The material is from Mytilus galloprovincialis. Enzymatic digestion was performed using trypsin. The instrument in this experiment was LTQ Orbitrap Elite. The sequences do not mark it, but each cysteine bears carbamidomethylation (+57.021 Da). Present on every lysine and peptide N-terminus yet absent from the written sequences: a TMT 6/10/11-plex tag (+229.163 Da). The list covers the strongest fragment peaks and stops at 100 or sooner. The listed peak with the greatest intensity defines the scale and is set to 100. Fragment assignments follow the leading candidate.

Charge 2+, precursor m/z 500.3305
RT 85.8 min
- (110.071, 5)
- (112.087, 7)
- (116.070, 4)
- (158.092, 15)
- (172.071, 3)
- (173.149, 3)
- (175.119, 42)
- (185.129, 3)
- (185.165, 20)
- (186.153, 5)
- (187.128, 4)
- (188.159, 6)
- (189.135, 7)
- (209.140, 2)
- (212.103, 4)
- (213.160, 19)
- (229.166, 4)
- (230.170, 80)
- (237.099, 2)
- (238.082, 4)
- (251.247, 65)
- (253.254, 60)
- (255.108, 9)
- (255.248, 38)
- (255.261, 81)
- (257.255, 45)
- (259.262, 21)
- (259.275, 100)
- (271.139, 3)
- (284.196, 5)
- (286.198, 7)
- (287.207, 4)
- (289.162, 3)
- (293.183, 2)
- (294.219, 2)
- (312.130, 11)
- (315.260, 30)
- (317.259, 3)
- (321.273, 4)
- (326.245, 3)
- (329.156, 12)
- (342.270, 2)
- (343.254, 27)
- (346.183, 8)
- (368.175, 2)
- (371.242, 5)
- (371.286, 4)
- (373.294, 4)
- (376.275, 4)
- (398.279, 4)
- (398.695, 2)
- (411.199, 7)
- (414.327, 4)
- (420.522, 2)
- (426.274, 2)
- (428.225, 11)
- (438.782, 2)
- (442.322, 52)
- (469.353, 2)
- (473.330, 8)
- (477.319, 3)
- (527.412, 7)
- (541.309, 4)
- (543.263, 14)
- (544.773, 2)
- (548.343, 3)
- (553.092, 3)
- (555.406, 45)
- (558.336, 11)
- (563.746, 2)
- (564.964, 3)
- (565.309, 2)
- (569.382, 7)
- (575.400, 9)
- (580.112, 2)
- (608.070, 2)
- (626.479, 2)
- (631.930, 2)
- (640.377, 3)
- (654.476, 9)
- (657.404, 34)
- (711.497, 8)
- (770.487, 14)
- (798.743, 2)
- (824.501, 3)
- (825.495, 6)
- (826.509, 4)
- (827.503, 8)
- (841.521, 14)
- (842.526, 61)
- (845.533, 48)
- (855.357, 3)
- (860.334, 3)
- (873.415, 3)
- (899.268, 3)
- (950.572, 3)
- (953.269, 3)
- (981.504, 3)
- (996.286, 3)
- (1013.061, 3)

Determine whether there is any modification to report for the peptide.
The answer is no.

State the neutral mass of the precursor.
998.646 Da. Working: subtract the proton mass 1.00728 from the m/z, then multiply by 2.

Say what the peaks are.
112.087 -> imm R-NH3; 158.092 -> y1-NH3; 175.119 -> y1; 230.170 -> cleaved tag; 271.139 -> internal VGN; 289.162 -> y2; 315.260 -> a1; 329.156 -> y3-NH3; 343.254 -> b1; 346.183 -> y3; 414.327 -> a2; 428.225 -> y4-NH3; 442.322 -> b2; 527.412 -> a3; 541.309 -> y5-NH3; 555.406 -> b3; 558.336 -> y5; 626.479 -> a4; 640.377 -> y6-NH3; 654.476 -> b4; 657.404 -> y6; 711.497 -> b5

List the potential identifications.
IVIVGNR
P(correct): 0.98
Alternatives: none found

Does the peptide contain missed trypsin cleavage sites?
Missed cleavages: none.

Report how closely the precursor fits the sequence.
The calculated m/z is 500.3293, so the error is +2.5 ppm.

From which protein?
NADPH2:quinone reductase (MGAL_10B061498, A0A8B6CDS3), residues 85 to 91.

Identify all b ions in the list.
b1, b2, b3, b4 and b5.